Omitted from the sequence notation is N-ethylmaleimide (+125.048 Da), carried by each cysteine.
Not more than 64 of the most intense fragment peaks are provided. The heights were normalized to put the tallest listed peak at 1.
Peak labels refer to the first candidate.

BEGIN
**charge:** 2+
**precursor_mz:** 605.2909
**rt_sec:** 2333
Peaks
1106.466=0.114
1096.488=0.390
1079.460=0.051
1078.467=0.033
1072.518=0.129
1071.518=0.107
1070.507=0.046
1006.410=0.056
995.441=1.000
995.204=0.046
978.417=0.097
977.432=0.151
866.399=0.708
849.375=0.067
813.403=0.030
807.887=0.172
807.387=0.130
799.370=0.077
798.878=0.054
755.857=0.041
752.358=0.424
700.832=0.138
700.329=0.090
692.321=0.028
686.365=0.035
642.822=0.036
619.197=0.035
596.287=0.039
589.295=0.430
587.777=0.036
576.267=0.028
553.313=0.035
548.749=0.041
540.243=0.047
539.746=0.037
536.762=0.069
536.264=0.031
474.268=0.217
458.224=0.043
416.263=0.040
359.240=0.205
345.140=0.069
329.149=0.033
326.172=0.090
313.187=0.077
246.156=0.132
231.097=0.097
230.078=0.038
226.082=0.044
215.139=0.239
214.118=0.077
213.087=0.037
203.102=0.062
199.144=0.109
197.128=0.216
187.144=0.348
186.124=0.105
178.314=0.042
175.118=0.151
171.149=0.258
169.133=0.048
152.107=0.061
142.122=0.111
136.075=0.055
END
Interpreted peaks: 136.075 = Imm-Y, 175.118 = y1, 187.144 = a2, 197.128 = b2-H2O, 203.102 = internal TE-CO, 213.087 = internal TE-H2O, 215.139 = b2, 231.097 = internal TE, 246.156 = y2, 326.172 = b3-H2O, 345.140 = internal TEN, 359.240 = y3, 458.224 = b4, 474.268 = y4, 539.746 = y9-H2O^2, 540.243 = y9-H2O^2 M+1, 548.749 = y9^2, 589.295 = y5, 596.287 = parent-H2O^2, 752.358 = y6, 849.375 = y7-NH3, 866.399 = y7, 977.432 = y8-H2O, 978.417 = y8-NH3, 995.441 = y8, 1079.460 = y9-NH3, 1096.488 = y9
Potential peptides:
* LTENYDDLAR	firm, 99%
Elemental formula: C51H80N14O20; Monoisotopic mass: 1208.5673 Da; Error: -0.1 ppm; Intensity explained: 67%; Cleavages seen: 9 of 9; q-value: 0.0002; Organism: Rhodotorula toruloides; Neutral mass: 1208.567 Da

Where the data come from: Species listed for the study: Yarrowia lipolytica and Rhodotorula toruloides. Digested with trypsin. Fragmentation = HCD.